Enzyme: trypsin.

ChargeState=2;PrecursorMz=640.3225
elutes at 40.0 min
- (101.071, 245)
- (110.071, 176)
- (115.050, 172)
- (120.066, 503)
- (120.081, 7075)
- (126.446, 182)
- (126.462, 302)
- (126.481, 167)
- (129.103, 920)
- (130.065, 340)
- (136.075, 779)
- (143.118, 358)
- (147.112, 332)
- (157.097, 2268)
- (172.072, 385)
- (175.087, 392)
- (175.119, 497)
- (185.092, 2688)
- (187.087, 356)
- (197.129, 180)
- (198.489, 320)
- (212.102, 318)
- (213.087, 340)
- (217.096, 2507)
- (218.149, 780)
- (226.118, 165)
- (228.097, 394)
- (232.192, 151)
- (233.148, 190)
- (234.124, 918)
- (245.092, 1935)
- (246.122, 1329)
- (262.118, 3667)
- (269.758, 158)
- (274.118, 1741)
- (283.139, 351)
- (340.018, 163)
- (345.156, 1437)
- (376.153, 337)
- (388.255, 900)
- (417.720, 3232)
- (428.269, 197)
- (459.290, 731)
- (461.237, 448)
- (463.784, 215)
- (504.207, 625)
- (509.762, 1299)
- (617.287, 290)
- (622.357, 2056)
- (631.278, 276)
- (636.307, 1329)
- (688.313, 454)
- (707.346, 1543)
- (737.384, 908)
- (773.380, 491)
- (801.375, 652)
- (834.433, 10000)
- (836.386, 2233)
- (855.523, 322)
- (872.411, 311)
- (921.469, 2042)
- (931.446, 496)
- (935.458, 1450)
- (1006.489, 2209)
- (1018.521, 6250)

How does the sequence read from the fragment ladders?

The neutral mass of the precursor (m/z 640.3225, 2+) is 1278.630 Da.

y series read C-terminus first; origin at water plus a proton (19.018):
y1 147.112: +128.094 = K
y2 218.149: +71.037 = A
y4 388.255: +170.106 = possibly A + V, or G + L/I
y5 459.290: +71.035 = A
y6 622.357: +163.067 = Y
y7 737.384: +115.027 = D
y8 834.433: +97.049 = P
y9 921.469: +87.036 = S
y10 1018.521: +97.052 = P
End of the y ladder to MH+: 261.12 = possibly F + N

Sequence with mass gaps: [261.12]PSPDYA[170.106]AK.

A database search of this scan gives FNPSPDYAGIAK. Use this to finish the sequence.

FN weighs 261.111, for the gap of 261.12.
GI weighs 170.106, for the gap of 170.106.
Peptide mass: 1278.624 Da (calculated).

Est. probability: 0.99
Matched peaks: 834.433 (y8); 120.081 (Imm-F); 1018.521 (y10); 262.118 (b2); 417.720 (y8(2+)); 185.092 (internal PS); 157.097 (internal PS-28); 622.357 (y6); 921.469 (y9); 245.092 (b2-17); 509.762 (y10(2+)); 129.103 (y1-18); 234.124 (a2); 737.384 (y7); 388.255 (y4); 218.149 (y2); 136.075 (Imm-Y); 459.290 (y5); 504.207 (internal PDYAG); 461.237 (y9(2+)); 213.087 (internal PD); 147.112 (y1); 212.102 (internal NP)